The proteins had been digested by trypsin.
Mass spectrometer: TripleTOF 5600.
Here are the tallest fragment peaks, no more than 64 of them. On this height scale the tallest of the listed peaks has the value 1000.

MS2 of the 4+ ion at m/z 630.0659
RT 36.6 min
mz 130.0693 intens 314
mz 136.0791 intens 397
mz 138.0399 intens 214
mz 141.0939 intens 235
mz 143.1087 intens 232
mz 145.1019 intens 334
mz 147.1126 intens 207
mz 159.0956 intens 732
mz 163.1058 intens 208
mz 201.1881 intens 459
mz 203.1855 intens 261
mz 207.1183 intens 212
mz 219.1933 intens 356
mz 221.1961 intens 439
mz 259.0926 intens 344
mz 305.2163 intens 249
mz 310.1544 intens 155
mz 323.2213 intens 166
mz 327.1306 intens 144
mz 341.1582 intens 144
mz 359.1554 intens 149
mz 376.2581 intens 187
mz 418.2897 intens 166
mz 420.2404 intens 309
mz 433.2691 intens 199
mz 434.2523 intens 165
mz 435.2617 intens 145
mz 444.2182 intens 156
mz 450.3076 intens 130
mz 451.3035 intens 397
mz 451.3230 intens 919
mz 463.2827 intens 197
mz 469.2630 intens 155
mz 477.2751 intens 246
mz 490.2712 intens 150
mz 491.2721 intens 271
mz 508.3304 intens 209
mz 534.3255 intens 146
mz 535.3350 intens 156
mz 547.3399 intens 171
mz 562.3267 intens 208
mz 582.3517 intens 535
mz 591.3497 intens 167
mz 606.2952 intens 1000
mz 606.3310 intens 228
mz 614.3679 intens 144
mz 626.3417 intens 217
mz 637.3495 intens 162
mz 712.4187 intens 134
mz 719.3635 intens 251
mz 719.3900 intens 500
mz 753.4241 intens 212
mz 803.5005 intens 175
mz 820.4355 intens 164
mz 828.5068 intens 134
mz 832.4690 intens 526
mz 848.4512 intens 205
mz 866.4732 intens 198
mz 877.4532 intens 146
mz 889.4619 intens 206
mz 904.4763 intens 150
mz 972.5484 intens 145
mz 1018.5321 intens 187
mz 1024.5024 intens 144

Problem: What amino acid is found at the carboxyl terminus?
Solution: K = lysine.

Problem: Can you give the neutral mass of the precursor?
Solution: 2516.234 Da = 4 × (m/z − 1.00728).

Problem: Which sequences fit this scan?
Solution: [iTRAQ8plex]-DADIIWTSEQVDEEMK[iTRAQ8plex] (0.99)

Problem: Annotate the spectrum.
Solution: {"451.32": "y1", "582.35": "y2", "420.24": "b1", "491.27": "b2", "606.30": "b3", "719.39": "b4", "832.47": "b5", "1018.53": "b6", "463.28": "a2"}

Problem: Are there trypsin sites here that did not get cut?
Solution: No missed sites.

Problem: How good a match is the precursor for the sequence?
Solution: Referenced to the computed m/z of 630.0714, the error is -8.8 ppm.

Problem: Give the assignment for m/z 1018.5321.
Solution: The ion at m/z 1018.5321 is b6, corresponding to the first 6 residues (DADIIW), charge 1+.

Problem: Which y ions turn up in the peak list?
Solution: y1 and y2.